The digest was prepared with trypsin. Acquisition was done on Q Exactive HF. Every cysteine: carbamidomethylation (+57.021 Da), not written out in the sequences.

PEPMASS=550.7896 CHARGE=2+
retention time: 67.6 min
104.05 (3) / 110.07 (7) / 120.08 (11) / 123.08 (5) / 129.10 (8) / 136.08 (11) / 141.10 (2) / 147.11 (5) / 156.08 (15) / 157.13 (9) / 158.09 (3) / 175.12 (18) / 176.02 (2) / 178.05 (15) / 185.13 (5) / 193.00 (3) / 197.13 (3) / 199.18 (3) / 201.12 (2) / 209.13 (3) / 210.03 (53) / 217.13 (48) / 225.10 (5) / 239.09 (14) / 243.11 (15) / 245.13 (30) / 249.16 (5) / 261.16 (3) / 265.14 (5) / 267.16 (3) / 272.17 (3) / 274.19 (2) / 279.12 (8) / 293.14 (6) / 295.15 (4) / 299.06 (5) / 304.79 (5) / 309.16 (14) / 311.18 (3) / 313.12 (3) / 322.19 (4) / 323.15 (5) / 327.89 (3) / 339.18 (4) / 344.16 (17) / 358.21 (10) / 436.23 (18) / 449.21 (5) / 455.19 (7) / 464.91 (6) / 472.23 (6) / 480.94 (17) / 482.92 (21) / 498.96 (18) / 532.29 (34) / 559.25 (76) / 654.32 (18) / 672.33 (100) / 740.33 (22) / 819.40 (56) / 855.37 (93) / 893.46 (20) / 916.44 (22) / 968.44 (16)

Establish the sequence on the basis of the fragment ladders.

Precursor neutral mass is 1099.565 Da (m/z 550.7896, charge state 2+).

For the y series, read from the C-terminus and start from water plus a proton (19.018):
y1 156.08: +137.06 = H
y2 243.11: +87.03 = S
y3 344.16: +101.05 = T
y5 559.25: +215.09 = a gap that could be N + T, or Q + S
y6 672.33: +113.08 = L/I
y7 819.40: +147.07 = F
y8 916.44: +97.04 = P
Gap from the last y ion to MH+: 184.13 = a gap that could be A + L/I

Partial sequence: <184.13>PFL<215.09>TSH. L = Leu or Ile.

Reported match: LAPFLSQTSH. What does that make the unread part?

184.13 = LA (calculated 184.121)
215.09 = SQ (calculated 215.091)
Total: 1099.566 Da calculated, 1099.565 Da from the precursor.

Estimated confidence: almost certain
Fragment assignments:
| m/z | ion |
|---|---|
| 672.33 | y6+ |
| 559.25 | y5+ |
| 819.40 | y7+ |
| 916.44 | y8+ |
| 654.32 | y6-H2O+ |
| 344.16 | y3+ |
| 243.11 | y2+ |
| 156.08 | y1+ |
| 120.08 | imm. F |
| 358.21 | internal PFL |
| 157.13 | a2+ |
| 110.07 | imm. H |
| 225.10 | y2-H2O+ |
| 185.13 | b2+ |